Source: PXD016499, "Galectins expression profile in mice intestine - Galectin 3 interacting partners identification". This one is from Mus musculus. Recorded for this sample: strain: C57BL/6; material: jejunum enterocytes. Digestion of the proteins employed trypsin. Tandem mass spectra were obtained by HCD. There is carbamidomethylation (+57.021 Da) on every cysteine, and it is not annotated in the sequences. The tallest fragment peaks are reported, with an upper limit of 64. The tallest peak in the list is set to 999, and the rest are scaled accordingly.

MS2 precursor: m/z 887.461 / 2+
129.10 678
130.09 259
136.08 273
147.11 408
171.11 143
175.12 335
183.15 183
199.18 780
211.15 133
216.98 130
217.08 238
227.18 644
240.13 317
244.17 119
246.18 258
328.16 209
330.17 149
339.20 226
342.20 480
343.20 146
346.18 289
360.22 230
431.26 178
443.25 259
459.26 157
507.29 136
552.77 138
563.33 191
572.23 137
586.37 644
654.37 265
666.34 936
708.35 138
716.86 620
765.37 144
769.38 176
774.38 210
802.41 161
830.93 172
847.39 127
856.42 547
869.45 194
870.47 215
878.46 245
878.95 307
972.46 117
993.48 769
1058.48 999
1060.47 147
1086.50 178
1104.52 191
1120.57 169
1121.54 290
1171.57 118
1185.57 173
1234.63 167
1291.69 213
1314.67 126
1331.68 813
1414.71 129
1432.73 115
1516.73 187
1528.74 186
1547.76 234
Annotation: 147.11 is y1; 246.18 is y2; 360.22 is y3; 507.29 is y4; 654.37 is y5; 769.38 is y6; 856.42 is y7; 993.48 is y8; 1121.54 is y9; 1234.63 is y10; 1331.68 is y11; 666.34 is y11 2+; 1432.73 is y12; 716.86 is y12 2+; 1547.76 is y13; 774.38 is y13 2+; 830.93 is y14 2+; 227.18 is b2; 342.20 is b3; 443.25 is b4; 1120.57 is b10; 1414.71 is b12; 1528.74 is b13; 129.10 is y1-H2O; 130.09 is y1-NH3; 343.20 is y3-NH3; 1104.52 is y9-NH3; 552.77 is y9-NH3 2+; 1314.67 is y11-NH3; 708.35 is y12-NH3 2+; 765.37 is y13-H2O 2+; 199.18 is a2; 878.46 is precursor-H2O 2+; 878.95 is precursor-NH3 2+; 183.15 is int(PL-CO); 211.15 is int(PL); 217.08 is int(DT); 330.17 is int(LDT); 339.20 is int(PLQ)
Peptide candidates: {"ILDTPLQHSDFFNVK": "99%"}
Molecular formula: C82H124N20O24 | Cleavages seen: 14 of 14 | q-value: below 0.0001 | From protein: Small ribosomal subunit protein uS2m (Mrps2, Q924T2) | Protein positions: 59-73